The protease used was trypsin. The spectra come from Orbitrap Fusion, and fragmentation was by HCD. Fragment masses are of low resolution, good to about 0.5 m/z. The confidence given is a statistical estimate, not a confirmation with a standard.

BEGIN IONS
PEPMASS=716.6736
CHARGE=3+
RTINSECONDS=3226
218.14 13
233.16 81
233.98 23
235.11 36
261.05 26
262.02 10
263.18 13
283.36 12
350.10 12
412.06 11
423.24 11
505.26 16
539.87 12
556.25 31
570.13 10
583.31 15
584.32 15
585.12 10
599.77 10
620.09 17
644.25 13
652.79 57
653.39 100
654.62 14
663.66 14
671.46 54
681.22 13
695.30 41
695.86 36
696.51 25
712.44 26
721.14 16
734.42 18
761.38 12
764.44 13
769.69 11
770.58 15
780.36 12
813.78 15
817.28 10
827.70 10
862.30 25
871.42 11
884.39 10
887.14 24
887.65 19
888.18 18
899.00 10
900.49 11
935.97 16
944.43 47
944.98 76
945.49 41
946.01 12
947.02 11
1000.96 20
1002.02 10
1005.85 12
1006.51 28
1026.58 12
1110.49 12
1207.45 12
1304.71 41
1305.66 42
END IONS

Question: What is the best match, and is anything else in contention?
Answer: M[+15.9949]IDFSPHPPTFQNDVSTAK
ID confidence: 99%

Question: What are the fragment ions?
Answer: 218.14: y(2) | 233.16: a(2) | 261.05: b(2) | 505.26: y(5) or y(9)(2+) | 556.25: y(10)(2+) | 570.13: b(10)(2+) | 620.09: y(6) | 652.79: y(12)(2+) | 734.42: y(7) | 769.69: y(14)(2+) | 862.30: y(8) | 887.14: y(16)(2+) | 944.43: y(17)(2+) | 1000.96: y(18)(2+) | 1110.49: y(10) | 1207.45: y(11) | 1304.71: y(12) | 1305.66: y(12) 13C